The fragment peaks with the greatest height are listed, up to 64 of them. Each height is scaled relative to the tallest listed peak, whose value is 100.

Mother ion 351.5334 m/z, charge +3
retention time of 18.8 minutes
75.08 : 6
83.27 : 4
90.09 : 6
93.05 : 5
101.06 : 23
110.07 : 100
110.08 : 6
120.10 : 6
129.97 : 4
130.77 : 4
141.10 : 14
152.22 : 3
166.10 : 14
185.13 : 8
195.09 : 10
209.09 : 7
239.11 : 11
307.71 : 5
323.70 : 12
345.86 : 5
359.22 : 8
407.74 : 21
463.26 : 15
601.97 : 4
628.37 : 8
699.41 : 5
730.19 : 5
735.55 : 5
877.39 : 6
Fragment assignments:
185.13: y1 +R[Label:13C(6)15N(4)]
323.70: y5 2+
359.22: y6 2+ +A
407.74: y7 2+ +P
239.11: b2 +HT
110.07: imm. H
Sequences that fit:
#1 HTPAPTR[Label:13C(6)15N(4)]PR[Label:13C(6)15N(4)] 98%
Modifications: a heavy SILAC label on R7 and a heavy SILAC label on R9
Chemical formula: C32[13C]12H73N9[15N]8O12
Calculated mass: 1051.5790 Da
Share of listed intensity explained: 49%
Cleavages seen: 4 of 8
Observed mass: 1051.578 Da
Order not fixed by the main ion series: H1-T2, P5-P8

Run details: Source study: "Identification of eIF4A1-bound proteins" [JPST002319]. This one is from Homo sapiens. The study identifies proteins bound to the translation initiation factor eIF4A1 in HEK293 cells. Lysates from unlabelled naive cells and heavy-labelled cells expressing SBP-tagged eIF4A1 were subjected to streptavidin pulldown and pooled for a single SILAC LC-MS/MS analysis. The protease here was trypsin. Run on Q Exactive.